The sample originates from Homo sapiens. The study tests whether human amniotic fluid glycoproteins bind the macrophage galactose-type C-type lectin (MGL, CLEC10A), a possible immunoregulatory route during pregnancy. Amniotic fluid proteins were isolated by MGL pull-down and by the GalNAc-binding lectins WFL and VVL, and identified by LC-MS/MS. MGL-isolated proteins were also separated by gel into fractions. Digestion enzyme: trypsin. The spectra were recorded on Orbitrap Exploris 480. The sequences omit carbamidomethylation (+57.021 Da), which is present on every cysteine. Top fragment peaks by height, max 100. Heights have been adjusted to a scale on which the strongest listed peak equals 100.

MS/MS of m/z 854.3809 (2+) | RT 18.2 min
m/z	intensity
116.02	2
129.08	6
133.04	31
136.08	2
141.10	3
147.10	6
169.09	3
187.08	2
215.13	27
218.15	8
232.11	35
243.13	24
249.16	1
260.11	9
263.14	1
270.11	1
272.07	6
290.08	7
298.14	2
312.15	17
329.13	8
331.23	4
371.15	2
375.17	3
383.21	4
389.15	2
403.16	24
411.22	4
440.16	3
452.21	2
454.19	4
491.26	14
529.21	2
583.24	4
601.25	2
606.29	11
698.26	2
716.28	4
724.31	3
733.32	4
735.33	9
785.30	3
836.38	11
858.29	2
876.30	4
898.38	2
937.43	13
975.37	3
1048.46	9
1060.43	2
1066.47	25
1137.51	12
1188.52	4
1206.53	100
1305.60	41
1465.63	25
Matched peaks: 218.15 y2; 331.23 y3; 491.26 y4; 606.29 y5; 735.33 y6; 836.38 y7; 937.43 y8; 1066.47 y9; 1137.51 y10; 1206.53 y11; 1305.60 y12; 1465.63 y13; 733.32 y13++; 243.13 b2; 403.16 b3; 1048.46 y9-H2O; 1188.52 y11-H2O; 724.31 y13-H2O++; 375.17 a3; 270.11 int(S[-18.0106]AE); 272.07 int(EC-H2O); 290.08 int(EC); 329.13 int(CVS[-18.0106]); 389.15 int(ECV); 133.04 imm C(cam)
Candidate sequences:
  IECVS[-18.0106]AETTEDCIAK (strong)
PTMs: dehydration on S5 | Elemental formula: C69H114N18O28S2 | Mass error: -1.1 ppm | Explained intensity: 71% | Bonds covered: 12 of 14 | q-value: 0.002 | From protein: Serotransferrin (TF, P02787) | Residues: 385-399 | Protein's organism: Homo sapiens | Residues the ladder does not order: I1-E2, A14-K15